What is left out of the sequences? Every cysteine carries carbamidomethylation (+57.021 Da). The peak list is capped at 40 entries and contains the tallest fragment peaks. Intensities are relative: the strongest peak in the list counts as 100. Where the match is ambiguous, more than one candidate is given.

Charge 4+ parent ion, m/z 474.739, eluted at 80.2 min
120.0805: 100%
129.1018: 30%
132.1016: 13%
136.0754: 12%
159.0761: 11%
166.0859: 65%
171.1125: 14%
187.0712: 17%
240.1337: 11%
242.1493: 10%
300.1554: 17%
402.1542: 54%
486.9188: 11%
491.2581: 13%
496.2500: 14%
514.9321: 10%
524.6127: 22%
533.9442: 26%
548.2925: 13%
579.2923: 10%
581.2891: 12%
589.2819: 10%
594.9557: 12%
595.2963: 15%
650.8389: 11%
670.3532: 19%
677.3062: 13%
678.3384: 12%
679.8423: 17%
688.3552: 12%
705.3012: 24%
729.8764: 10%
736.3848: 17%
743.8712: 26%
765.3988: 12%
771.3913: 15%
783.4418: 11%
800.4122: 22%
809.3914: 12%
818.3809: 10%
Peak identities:
y1 +F: 166.0859
y4 +RQM: 581.2891
y14^3+: 594.9557
b2 +LG: 171.1125
b3 +E: 300.1554
b12^2+: 736.3848
b12^3+: 491.2581
b13^2+ +Q: 800.4122
b13^3+: 533.9442
GE-28 internal: 159.0761
GE internal: 187.0712
LQ internal: 242.1493
immonium F: 120.0805
ID: LGELQKKEEEMRQMF (99%)
PTMs: none; Formula: C81H134N22O26S2; Monoisotopic mass: 1894.9281 Da; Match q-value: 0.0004

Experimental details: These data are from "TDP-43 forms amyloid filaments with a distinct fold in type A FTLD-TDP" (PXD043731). Taxonomy: Homo sapiens. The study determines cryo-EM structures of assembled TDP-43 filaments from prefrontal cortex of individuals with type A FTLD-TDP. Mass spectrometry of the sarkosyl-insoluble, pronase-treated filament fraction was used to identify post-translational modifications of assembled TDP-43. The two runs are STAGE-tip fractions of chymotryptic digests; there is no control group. Proteins were subjected to digestion with chymotrypsin. How were the spectra acquired? On Orbitrap Eclipse, using HCD.